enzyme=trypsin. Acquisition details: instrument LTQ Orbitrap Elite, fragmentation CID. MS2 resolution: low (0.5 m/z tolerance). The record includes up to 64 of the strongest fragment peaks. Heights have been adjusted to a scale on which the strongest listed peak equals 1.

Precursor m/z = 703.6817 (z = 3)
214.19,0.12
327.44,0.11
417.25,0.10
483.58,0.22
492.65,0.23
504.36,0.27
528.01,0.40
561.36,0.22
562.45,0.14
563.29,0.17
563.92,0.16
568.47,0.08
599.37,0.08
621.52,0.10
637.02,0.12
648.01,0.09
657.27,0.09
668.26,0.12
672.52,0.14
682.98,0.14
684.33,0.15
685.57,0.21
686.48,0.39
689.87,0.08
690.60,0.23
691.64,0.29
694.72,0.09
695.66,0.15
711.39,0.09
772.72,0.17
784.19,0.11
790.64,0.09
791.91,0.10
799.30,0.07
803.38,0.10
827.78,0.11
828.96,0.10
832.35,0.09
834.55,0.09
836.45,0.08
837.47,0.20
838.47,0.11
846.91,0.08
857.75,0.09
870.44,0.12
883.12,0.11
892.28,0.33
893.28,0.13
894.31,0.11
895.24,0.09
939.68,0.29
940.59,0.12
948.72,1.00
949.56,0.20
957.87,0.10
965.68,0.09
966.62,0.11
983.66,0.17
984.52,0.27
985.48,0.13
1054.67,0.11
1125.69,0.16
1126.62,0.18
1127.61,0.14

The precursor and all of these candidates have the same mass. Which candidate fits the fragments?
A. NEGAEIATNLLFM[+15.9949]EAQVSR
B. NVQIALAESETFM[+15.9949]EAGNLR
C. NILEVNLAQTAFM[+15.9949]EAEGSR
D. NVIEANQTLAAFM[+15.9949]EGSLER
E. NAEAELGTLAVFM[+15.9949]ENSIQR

D (NVIEANQTLAAFM[+15.9949]EGSLER). Matched b and y fragment ions: 5 for A, 6 for B, 4 for C, 20 for D and 2 for E.

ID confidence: 0.99
Matched peaks: y3 +LER (417.25); y4 +S (504.36); y5 +G (561.36); y7 +M[+15.9949]E (837.47); y8 +F (984.52); y10 +AA (1126.62); y14^2+ (791.91); y15^2+ +A (827.78); y16^2+ +E (892.28); y17^2+ +I (948.72); b2 +NV (214.19); b8 (870.44); b9 +L (983.66); b10 +A (1054.67); b10^2+ (528.01); b11 +A (1125.69); b11^2+ (563.29); b12^2+ +F (637.02); b15^2+ +M[+15.9949]EG (803.38); b16^2+ +S (846.91); b9-NH3 or y8-H2O (966.62); y7 iso1 (838.47); y8 iso1 (985.48); y10 iso1 (1127.61)